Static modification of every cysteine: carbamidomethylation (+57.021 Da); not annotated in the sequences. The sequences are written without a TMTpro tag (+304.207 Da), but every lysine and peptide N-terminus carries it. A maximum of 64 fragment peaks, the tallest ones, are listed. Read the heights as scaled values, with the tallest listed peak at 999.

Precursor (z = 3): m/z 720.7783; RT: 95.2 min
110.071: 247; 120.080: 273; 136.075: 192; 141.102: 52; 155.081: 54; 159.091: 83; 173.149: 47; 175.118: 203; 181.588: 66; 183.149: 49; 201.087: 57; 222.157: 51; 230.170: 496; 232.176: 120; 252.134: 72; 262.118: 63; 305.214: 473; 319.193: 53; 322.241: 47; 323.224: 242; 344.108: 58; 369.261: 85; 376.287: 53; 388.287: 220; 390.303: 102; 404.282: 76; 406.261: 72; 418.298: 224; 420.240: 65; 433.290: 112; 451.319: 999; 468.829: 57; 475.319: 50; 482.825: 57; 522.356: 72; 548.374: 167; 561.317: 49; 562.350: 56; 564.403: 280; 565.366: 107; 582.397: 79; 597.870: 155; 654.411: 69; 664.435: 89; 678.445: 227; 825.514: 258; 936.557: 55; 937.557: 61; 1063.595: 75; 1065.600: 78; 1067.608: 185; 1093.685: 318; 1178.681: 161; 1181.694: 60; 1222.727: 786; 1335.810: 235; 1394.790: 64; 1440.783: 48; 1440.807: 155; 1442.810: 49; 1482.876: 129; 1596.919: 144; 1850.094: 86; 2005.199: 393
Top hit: KQVEEIFNLK (99%)
PTMs: only the fixed ones; Precursor mass error: -0.2 ppm; Cleavages seen: 9 of 9; From protein: General transcription factor II-I (Gtf2i, Q9ESZ8); Taxon: Mus musculus
Identified fragments: 451.319 -> y1, 564.403 -> y2, 678.445 -> y3, 825.514 -> y4, 369.261 -> b1²⁺, 433.290 -> b2²⁺, 482.825 -> b3²⁺, 1093.685 -> b4, 1222.727 -> b5, 1335.810 -> b6, 1482.876 -> b7, 1596.919 -> b8, 1178.681 -> y7-H2O, 262.118 -> int. FN, 120.080 -> F immonium, 305.214 -> intact tag

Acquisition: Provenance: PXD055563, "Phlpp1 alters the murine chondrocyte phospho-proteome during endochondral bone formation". organism=Mus musculus. Experimental condition: material: chondrocytes; extract: total protein (unenriched); fraction: 03. Digestion enzyme: trypsin. Tandem mass spectra were obtained on Orbitrap Fusion Lumos.